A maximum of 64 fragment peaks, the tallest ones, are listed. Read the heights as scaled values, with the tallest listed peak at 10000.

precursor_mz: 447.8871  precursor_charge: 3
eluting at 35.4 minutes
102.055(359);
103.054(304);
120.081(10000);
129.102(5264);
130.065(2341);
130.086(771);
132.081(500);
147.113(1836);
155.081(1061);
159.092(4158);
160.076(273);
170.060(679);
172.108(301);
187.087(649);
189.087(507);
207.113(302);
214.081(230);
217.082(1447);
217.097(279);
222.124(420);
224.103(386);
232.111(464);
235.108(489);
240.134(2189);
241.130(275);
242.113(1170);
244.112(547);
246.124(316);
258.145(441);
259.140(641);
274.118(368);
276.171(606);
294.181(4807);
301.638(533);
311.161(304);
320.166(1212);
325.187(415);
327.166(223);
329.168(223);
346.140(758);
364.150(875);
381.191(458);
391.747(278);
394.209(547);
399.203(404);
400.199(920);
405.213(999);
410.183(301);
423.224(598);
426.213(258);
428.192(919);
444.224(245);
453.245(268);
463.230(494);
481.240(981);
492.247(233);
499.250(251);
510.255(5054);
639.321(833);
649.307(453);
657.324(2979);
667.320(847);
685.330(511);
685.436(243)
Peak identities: 147.113 is y1 +K; 294.181 is y2 +F; 423.224 is y3 +E; 510.255 is y4 +S; 657.324 is y5 +F; 329.168 is y5++; 258.145 is b2 +EK; 499.250 is b5 +PGS; 685.330 is b6 +W; 129.102 is y1-H2O; 130.086 is y1-NH3; 276.171 is y2-H2O; 405.213 is y3-H2O; 492.247 is y4-H2O; 240.134 is b2-H2O; 394.209 is b4-H2O; 481.240 is b5-H2O; 667.320 is b6-H2O; 102.055 is a1; 155.081 is PG internal; 189.087 is SE-CO internal; 207.113 is FS-CO internal; 217.082 is SE internal; 217.097 is FS-H2O internal; 224.103 is PGS-H2O internal; 235.108 is FS internal; 242.113 is PGS internal; 246.124 is SW-CO internal; 274.118 is SW internal; 346.140 is FSE-H2O internal; 364.150 is FSE internal; 428.192 is PGSW internal; 120.081 is imm F; 159.092 is imm W
Peptide matches: {"EKPGSWFSEFK": "99%"}
Precursor mass error: -0.5 ppm; Intensity explained: 77%; Cleavages seen: 7 of 10; Observed mass: 1340.639 Da; Stretches of unproven order: E1-K2, P3-S5

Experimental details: organism=Xenopus laevis. Sample conditions: material: calvaria bone (frontoparietal); time: stage NF60 (metamorphic tadpole). Digestion protease: trypsin. The instrument in this experiment was Q Exactive HF-X; ions were fragmented by HCD.